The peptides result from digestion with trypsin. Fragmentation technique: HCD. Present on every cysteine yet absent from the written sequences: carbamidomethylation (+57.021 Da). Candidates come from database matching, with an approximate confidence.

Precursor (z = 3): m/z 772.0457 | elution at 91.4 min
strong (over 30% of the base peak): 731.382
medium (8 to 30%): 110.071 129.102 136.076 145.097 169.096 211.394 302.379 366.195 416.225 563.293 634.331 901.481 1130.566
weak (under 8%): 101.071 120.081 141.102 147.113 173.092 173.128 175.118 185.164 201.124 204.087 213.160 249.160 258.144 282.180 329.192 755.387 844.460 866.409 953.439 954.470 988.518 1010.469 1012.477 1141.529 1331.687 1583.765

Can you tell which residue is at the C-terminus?
That is arginine (R).

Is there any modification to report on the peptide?
None to report.

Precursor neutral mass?
By the relation M = (m/z − 1.00728) × 3, M is 2313.115 Da.

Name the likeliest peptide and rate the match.
#1 TANSSPVHFAEGQSGLPAFSPGR (99%)

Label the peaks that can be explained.
Q immonium (101.071); H immonium (110.071); F immonium (120.081); internal PA-28 (141.102); a2 (145.097); internal PA (169.096); b2 (173.092); y1 (175.118); internal SGL (258.144); internal LPA (282.180); y3 (329.192); y7^2 (366.195); y4 (416.225); y5 (563.293); y6 (634.331); y7 (731.382); y8 (844.460); y9 (901.481); y10 (988.518); b10 (1012.477); b11 (1141.529); b16 (1583.765)

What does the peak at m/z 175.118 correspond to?
The annotation at m/z 175.118 is y1, which stands for the last residue (R), charge 1+.

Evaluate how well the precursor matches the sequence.
The calculated value is m/z 772.0452, and the resulting error is +0.6 ppm.

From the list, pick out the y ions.
y1, y3, y4, y5, y6, y7, y8, y9 and y10.

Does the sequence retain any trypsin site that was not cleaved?
No.